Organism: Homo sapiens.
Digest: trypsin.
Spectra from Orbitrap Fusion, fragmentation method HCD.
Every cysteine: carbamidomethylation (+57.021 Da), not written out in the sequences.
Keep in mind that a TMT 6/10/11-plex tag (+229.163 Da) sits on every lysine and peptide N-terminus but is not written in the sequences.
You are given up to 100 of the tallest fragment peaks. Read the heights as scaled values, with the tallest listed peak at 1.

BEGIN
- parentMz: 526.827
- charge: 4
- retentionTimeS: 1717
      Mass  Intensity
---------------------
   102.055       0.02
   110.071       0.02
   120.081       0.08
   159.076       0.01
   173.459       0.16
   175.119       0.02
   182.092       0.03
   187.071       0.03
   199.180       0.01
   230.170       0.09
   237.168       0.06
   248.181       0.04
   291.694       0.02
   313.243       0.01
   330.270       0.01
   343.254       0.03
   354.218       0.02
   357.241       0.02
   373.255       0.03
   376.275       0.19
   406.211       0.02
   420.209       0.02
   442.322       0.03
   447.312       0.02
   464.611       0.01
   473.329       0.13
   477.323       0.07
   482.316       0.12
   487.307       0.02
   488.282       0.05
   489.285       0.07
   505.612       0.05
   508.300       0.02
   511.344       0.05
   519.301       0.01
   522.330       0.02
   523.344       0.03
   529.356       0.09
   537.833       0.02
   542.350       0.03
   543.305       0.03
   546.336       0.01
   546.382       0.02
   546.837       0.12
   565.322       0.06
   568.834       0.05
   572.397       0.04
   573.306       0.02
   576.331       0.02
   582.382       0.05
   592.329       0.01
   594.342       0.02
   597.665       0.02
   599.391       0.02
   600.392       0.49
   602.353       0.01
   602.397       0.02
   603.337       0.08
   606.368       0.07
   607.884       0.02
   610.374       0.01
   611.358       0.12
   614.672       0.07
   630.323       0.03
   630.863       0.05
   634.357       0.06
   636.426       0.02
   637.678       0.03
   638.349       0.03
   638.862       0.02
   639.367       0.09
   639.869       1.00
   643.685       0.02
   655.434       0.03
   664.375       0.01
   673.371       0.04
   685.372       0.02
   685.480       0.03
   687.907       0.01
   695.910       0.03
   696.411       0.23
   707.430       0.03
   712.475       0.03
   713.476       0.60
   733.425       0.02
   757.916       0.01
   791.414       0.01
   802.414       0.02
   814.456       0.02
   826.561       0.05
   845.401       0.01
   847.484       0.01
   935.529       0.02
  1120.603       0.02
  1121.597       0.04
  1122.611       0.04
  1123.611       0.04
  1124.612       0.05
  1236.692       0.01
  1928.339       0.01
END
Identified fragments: y1 +K (376.275), y2 +T (477.323), y3 +E (606.368), y4²⁺ +K (482.316), y5²⁺ +E (546.837), y6²⁺ +E (611.358), y7²⁺ +G (639.869), y8²⁺ +I (696.411), y8³⁺ (464.611), b1 +L (343.254), b2 +V (442.322), b3 +S (529.356), b4 +A (600.392), b5 +L (713.476), b6 +I (826.561), y5-H2O²⁺ (537.833), y6-H2O²⁺ (602.353), y7-H2O²⁺ (630.863), b3-H2O (511.344), b4-H2O (582.382), a4 (572.397), a5 (685.480), int(SA) (159.076), int(GE) (187.071), int(EK) (487.307), int(GEEK) (673.371), immonium E (102.055), cleaved tag (230.170)
Best match: LVSALIGEEKETK, 99%
Modified residues: only the fixed ones
Chemical formula: C86[13C]12H169N18[15N]3O28
Monoisotopic mass: 2103.2760 Da
Matched intensity: 62%
Backbone bonds with an ion: 12 of 12
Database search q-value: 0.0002
Neutral mass: 2103.279 Da
Order not fixed by the main ion series: none